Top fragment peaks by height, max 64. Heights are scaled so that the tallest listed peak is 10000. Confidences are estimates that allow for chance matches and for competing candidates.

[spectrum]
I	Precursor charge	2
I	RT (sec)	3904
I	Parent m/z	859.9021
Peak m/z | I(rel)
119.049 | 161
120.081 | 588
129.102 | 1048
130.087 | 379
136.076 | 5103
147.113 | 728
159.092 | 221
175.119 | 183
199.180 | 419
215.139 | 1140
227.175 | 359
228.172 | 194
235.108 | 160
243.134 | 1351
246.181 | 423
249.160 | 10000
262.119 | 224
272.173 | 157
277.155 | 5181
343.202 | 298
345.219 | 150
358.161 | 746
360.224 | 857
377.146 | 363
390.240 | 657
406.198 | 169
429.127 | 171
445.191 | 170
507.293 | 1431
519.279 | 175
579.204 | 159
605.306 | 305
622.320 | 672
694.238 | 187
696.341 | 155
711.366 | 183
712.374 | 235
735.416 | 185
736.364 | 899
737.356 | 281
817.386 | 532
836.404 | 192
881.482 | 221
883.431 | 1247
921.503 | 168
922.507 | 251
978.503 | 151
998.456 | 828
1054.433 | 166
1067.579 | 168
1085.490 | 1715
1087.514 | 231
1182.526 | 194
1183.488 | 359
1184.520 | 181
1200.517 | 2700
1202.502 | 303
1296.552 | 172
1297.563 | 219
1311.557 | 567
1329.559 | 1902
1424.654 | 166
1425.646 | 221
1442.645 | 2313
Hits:
1. YILEDSDFNDFNVK (prob. 99%)
Calculated mass: 1717.7835 Da | Mass error: +3.6 ppm | Explained intensity: 87% | Bonds covered: 12 of 13 | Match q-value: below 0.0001
Fragment assignments: imm F at 120.081, y1-H2O at 129.102, y1-NH3 at 130.087, imm Y at 136.076, y1 at 147.113, IL-CO internal at 199.180, LE-CO internal at 215.139, IL internal at 227.175, y2-H2O at 228.172, LE internal at 243.134, y2 at 246.181, a2 at 249.160, FN internal at 262.119, b2 at 277.155, y3-NH3 at 343.202, LED internal at 358.161, y3 at 360.224, DFN internal at 377.146, b3 at 390.240, LEDS internal at 445.191, y4 at 507.293, b4 at 519.279, y5 at 622.320, y6 at 736.364, y7 at 883.431, y8 at 998.456, y9 at 1085.490, y10-NH3 at 1183.488, y10 at 1200.517, y11-H2O at 1311.557, y11 at 1329.559, y12 at 1442.645

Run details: The sample comes from Maribacter sp. MAR_2009_72. Protein digestion was performed with trypsin. Instrument: Q Exactive HF (fragmentation by HCD).